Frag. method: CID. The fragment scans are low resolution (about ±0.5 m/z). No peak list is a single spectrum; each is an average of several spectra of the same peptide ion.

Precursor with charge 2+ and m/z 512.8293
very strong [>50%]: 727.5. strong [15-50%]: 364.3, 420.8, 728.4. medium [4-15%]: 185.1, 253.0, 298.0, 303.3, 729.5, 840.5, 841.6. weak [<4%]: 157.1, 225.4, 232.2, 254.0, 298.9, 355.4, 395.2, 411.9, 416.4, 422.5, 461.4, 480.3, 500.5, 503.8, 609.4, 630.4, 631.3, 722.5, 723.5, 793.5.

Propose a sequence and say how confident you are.
- LALPLTLAGR | confident

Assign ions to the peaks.
727.5: y7
420.8: y8²⁺
728.4: y7+i
364.3: y7²⁺
840.5: y8
185.1: b2
841.6: y8+i
303.3: y3
416.4: y4
503.8: precursor-H2O²⁺
630.4: y6
722.5: b7
609.4: b6
411.9: y8-H2O²⁺
355.4: y7-H2O²⁺
232.2: y2
793.5: b8
631.3: y6+i
723.5: b7+i

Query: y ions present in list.
y2, y3, y4, y6, y7 and y8.

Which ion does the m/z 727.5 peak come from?
Identity of m/z 727.5: y7 - the last 7 residues (PLTLAGR), charge 1+.

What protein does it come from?
ATP-dependent RNA helicase RhlB (rhlB, P0A8J8), residues 38 to 47.

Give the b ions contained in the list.
b2, b6, b7 and b8.